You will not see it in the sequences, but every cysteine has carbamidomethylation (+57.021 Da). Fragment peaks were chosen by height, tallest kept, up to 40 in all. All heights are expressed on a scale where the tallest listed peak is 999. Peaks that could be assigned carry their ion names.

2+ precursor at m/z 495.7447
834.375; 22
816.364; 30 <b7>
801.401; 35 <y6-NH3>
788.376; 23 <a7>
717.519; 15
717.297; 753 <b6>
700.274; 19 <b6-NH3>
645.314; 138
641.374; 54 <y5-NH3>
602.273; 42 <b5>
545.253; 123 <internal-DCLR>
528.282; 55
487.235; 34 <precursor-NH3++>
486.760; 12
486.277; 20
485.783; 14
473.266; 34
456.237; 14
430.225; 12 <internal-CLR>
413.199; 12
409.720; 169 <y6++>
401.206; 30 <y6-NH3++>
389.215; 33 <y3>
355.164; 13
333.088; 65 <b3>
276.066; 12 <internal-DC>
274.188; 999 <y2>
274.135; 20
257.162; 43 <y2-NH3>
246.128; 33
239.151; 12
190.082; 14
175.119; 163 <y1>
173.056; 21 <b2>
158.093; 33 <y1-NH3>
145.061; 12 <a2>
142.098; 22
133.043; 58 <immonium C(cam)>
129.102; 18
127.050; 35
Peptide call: GDCLRDVR (0.98)
Calculated monoisotopic mass: 989.4713 Da | Precursor mass error: +3.6 ppm | Explained intensity: 85% | Bonds covered: 5 of 7 | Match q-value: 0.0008 | Source protein: Mucin-5AC (MUC5AC, P98088) | Location: 1194-1201 | Protein's organism: Homo sapiens | Observed mass: 989.475 Da

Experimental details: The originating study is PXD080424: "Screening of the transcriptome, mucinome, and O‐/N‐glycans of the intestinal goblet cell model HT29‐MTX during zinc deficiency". organism=Homo sapiens. Digestion protease: trypsin. These are HCD spectra acquired on Orbitrap Eclipse.